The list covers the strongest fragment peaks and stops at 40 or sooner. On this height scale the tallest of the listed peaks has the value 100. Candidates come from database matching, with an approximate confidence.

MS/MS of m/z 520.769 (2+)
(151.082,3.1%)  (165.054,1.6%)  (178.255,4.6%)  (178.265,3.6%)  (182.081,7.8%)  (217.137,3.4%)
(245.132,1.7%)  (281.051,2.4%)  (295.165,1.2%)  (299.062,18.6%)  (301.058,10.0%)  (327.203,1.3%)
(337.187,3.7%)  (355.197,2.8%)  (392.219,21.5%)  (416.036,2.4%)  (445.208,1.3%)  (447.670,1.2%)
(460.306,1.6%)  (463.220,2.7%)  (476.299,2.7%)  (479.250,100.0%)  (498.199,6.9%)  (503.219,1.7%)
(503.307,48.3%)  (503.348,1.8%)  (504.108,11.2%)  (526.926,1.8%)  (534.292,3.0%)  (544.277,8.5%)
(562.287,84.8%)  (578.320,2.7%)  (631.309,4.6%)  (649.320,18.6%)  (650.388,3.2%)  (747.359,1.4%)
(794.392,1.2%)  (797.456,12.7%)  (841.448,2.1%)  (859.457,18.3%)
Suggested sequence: VFSEVSPLY (confidence 0.99)
PTMs: none
Molecular formula: C50H73N9O15
Theoretical neutral mass: 1039.5226 Da
Intensity explained: 64%
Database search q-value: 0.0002
Precursor neutral mass: 1039.523 Da
Annotation: y4 = 479.25, b5 = 562.29, y3 = 392.22, b6 = 649.32, b8 = 859.46, b5-H2O = 544.28, y1 = 182.08, b6-H2O = 631.31, a5 = 534.29, b4 = 463.22, y5 = 578.32, b8-H2O = 841.45, b4-H2O = 445.21, y2 = 295.17, y7 = 794.39

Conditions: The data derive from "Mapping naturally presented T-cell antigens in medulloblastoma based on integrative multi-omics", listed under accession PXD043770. The specimen is from Homo sapiens. Sample conditions: material: brain tumor tissue; clinical group: medulloblastoma; extract: HLA class I immunoprecipitation (W6/32). A protease was not used on the sample before the peptides were measured. Precursors were fragmented using CID; instrument: Orbitrap Fusion Lumos.